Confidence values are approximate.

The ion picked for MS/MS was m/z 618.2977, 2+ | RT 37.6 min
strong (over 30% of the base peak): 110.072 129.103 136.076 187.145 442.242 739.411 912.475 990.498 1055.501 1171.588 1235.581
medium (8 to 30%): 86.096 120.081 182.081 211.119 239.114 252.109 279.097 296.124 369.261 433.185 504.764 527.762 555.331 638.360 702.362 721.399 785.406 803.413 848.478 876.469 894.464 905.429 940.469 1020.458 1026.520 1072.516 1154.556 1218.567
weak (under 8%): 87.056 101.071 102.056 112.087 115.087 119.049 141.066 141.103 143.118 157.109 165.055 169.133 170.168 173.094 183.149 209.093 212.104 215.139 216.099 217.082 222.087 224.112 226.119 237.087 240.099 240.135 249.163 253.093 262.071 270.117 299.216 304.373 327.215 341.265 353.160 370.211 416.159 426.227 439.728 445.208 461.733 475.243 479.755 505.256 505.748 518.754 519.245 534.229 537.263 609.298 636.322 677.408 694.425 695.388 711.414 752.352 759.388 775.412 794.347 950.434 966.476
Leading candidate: RAVDLM(ox)THNY
Confidence: 0.99
Mods: oxidation on M6
Elemental formula: C52H82N16O17S
Error: +3.6 ppm
Matched intensity: 52%
Stretches of unproven order: R1-V3
Peak labels: 86.096: imm L/I; 87.056: imm N; 110.072: imm H; 112.087: imm R-NH3; 136.076: imm Y; 182.081: y1; 211.119: b2-NH3; 279.097: y2-NH3; 296.124: y2; 299.216: a3; 327.215: b3; 353.160: THN internal; 416.159: y3-NH3; 433.185: y3; 442.242: b4; 461.733: b8-H2O²⁺; 518.754: b9-H2O²⁺; 519.245: b9-NH3²⁺; 527.762: b9²⁺; 534.229: y4; 555.331: b5; 609.298: precursor-H2O²⁺; 638.360: b6-CH4SO; 702.362: b6; 739.411: b7-CH4SO; 775.412: a7; 785.406: b7-H2O; 794.347: y6; 803.413: b7; 876.469: b8-CH4SO; 912.475: a8; 940.469: b8; 1235.581: precursor

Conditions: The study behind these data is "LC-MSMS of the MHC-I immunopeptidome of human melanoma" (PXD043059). Sample: Homo sapiens. Keep in mind that nobody digested this sample with a protease before measuring it. The measurements were made on orbitrap.